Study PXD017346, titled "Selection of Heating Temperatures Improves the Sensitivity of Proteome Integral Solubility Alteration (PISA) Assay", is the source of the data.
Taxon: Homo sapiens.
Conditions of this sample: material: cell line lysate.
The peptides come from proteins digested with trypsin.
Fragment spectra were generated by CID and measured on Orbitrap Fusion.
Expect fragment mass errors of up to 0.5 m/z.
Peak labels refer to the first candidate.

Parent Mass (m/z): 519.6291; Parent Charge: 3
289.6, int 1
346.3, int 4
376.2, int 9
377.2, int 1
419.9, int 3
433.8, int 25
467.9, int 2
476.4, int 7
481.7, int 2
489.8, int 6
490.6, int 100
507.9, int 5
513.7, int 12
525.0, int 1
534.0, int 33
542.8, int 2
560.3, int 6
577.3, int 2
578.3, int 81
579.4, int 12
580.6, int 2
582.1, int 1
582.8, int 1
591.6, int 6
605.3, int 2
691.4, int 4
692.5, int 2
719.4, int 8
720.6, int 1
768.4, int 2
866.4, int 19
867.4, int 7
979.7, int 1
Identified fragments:
- y1, 376.2
- y3, 578.3
- y4, 691.4
- y4^2+, 346.3
- y5^2+, 419.9
- b3, 605.3
- b4, 719.4
- b5, 866.4
- b5^2+, 433.8
- b6^2+, 490.6
- b7^2+, 534.0
- y3-18, 560.3
- p-18^3+, 513.7
- y1 13C, 377.2
- y3 13C, 579.4
- y4 13C, 692.5
- b4 13C, 720.6
- b5 13C, 867.4
Likeliest peptide: (+229.16)-DFINFISDK(+229.16) (0.99)
Molecular formula: C67[13C]8H115N13[15N]2O20
Error: +0.2 ppm
Cleavages seen: 6 of 8
Protein: Thioredoxin-related transmembrane protein 1 (TMX1, Q9H3N1)
Location: 122-130